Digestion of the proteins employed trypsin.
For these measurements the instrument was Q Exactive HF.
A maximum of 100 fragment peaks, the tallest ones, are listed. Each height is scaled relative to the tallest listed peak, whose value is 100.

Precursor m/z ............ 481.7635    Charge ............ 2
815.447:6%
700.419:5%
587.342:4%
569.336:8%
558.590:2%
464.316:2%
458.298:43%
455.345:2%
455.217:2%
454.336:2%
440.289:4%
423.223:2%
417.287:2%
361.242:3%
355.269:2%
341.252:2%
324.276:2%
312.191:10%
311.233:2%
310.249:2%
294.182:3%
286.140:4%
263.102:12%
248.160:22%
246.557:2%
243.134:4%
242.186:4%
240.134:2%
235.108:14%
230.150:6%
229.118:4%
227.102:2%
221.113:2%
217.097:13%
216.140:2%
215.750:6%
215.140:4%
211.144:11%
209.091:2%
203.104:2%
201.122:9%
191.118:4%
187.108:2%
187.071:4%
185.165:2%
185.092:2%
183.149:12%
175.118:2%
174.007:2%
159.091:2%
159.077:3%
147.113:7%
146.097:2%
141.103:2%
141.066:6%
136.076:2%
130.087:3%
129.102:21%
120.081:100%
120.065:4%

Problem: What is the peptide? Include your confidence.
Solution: FDIEPLTK - secure

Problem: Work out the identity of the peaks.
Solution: 147.113 -> y(1), 248.160 -> y(2), 361.242 -> y(3), 458.298 -> y(4), 587.342 -> y(5), 700.419 -> y(6), 815.447 -> y(7), 263.102 -> b(2), 129.102 -> y(1)-H2O, 130.087 -> y(1)-NH3, 230.150 -> y(2)-H2O, 440.289 -> y(4)-H2O, 569.336 -> y(5)-H2O, 235.108 -> a(2), 183.149 -> int PL-CO, 201.122 -> int DI-CO, 209.091 -> int EP-H2O, 211.144 -> int PL, 215.140 -> int LT, 227.102 -> int EP, 229.118 -> int DI, 243.134 -> int IE, 294.182 -> int PLT-H2O, 312.191 -> int PLT, 455.217 -> int DIEP, 120.081 -> immonium F

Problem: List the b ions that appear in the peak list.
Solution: b2.

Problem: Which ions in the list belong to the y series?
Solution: y1, y2, y3, y4, y5, y6 and y7.